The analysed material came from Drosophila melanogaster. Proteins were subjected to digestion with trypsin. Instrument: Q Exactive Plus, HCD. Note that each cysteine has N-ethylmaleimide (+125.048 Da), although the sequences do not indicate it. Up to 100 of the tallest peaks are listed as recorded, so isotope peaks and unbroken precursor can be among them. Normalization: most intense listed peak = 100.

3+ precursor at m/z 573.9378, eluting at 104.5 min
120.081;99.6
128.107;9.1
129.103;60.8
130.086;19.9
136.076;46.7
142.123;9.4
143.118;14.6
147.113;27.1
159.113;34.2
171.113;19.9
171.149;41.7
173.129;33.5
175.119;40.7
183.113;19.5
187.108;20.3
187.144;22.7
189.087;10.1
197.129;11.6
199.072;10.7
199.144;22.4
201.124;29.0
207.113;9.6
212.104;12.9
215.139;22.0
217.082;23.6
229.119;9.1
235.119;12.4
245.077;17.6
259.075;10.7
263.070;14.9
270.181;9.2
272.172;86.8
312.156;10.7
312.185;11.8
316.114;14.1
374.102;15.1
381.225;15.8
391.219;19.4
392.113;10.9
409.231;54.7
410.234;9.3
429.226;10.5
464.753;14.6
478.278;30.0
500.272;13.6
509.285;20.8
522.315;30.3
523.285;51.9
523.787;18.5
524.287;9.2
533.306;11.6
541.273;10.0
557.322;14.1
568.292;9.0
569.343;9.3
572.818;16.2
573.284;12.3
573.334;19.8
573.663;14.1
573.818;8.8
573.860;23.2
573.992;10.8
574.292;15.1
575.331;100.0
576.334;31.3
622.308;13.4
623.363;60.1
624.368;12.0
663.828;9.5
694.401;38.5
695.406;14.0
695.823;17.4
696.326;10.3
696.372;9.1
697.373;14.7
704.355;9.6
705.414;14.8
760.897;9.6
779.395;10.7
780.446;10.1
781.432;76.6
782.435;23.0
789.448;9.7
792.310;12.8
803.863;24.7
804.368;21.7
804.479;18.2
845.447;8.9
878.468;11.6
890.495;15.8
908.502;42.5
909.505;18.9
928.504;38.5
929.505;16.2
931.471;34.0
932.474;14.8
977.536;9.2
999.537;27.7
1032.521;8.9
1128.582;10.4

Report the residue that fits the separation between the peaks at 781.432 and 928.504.
The spacing of 147.072 matches phenylalanine (F), whose residue mass is 147.068.

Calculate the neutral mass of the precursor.
Result 1718.792 Da; calc: (m/z − 1.00728) × 3.

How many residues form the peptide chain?
It has 15 residues.

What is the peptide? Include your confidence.
- LSEM[+15.9949]DEAFSATLHPR 0.99

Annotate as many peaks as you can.
imm(F) 120.081
y2+ 272.172
y7+ 781.432
y5+ 623.363
y3+ 409.231
y1+ 175.119
y6+ 694.401
y8+ 928.504
a2+ 173.129
y4+ 522.315
b2+ 201.124
y9+ 999.537
y14++ 803.863
int(SE) 217.082
y7+ iso1 782.435
int(TL-CO) 187.144
int(TL) 215.139
y14++ iso1 804.368
b2-H2O+ 183.113
y7++ 391.219
int(DE) 245.077
y12++ 695.823
y8+ iso1 929.505
int(EM[+15.9949]D-H2O) 374.102
int(M[+15.9949]D) 263.070
y8++ 464.753
int(DEA) 316.114
y6+ iso1 695.406
y9++ 500.272
y11++ 622.308
b7+ 792.310
int(HP) 235.119
y5+ iso1 624.368
y5++ 312.185
int(TL-H2O) 197.129
int(EM[+15.9949]D) 392.113
int(SE-H2O) 199.072
b3-H2O+ 312.156
y10+ 1128.582
y12++ iso1 696.326
int(SE-CO) 189.087
y12-CH4SO++ 663.828
y3+ iso1 410.234